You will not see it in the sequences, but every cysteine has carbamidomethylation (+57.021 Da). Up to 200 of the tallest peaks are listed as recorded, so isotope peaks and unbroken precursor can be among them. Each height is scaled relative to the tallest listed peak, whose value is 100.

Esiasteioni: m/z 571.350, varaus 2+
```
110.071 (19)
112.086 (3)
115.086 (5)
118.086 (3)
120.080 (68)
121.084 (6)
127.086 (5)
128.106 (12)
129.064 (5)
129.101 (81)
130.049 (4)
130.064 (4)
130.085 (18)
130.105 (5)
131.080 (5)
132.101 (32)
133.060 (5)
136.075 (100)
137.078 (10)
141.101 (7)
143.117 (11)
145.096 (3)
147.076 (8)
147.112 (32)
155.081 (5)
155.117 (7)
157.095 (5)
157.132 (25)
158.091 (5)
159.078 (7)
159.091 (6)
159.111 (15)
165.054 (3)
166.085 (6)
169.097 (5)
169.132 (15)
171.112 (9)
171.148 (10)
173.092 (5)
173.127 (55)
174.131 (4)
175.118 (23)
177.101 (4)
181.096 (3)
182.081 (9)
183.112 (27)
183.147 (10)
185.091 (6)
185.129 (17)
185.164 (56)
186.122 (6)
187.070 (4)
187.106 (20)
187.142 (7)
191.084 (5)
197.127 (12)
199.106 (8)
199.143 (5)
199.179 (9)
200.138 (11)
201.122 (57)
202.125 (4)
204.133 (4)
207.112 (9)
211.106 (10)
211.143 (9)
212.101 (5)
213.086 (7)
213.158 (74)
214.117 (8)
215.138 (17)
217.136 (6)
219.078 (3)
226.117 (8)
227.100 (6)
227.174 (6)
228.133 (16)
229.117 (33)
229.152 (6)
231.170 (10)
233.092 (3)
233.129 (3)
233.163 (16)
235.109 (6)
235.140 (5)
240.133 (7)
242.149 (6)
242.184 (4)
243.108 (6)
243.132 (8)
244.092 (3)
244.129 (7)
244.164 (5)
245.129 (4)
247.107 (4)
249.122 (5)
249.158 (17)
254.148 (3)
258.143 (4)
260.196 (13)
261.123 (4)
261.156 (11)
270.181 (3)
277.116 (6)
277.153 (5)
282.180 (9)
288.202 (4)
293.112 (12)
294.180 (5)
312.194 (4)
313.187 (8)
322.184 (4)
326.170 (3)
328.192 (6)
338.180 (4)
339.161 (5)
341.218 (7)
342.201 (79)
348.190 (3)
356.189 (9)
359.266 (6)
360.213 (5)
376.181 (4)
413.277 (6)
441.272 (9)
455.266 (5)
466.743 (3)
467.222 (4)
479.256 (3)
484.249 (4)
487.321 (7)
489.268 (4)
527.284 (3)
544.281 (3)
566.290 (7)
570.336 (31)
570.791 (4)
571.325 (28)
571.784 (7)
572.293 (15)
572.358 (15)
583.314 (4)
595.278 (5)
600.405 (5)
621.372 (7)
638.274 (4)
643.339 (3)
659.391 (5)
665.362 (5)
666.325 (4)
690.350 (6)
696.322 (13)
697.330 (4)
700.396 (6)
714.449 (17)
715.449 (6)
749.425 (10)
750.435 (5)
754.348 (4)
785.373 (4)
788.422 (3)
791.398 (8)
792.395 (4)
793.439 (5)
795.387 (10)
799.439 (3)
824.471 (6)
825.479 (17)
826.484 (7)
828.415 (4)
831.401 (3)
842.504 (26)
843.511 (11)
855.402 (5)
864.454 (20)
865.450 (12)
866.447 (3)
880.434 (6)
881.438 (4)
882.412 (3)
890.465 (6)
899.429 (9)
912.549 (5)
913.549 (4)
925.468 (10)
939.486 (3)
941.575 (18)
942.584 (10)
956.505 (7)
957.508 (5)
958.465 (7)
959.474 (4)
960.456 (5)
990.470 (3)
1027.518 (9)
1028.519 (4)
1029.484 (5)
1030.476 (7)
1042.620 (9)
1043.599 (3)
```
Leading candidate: VTVQNLQVLK (50%) or VTVQNLQVIK (50%)
I/L variants: identical fragment masses.
Neutral mass: 1140.685 Da
Fragment matches under the best match: 129.101 = y1-H2O; 130.085 = y1-NH3; 147.112 = y1; 173.127 = a2; 174.131 = a2+i; 183.112 = b2-H2O; 201.122 = b2; 202.125 = b2+i; 242.184 = y2-H2O; 260.196 = y2; 282.180 = b3-H2O; 359.266 = y3; 487.321 = y4; 600.405 = y5; 714.449 = y6; 715.449 = y6+i; 825.479 = y7-NH3; 826.484 = y7-NH3+i; 842.504 = y7; 843.511 = y7+i; 941.575 = y8; 942.584 = y8+i; 1042.620 = y9

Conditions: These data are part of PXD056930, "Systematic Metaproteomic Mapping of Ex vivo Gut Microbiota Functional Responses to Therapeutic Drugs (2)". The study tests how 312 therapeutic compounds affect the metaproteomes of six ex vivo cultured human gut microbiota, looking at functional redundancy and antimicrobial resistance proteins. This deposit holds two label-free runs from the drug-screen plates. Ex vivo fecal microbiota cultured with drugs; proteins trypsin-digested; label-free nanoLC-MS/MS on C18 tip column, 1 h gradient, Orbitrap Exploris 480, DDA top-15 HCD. Digestion was done with trypsin. Which instrument and fragmentation? Orbitrap Exploris 480 and HCD.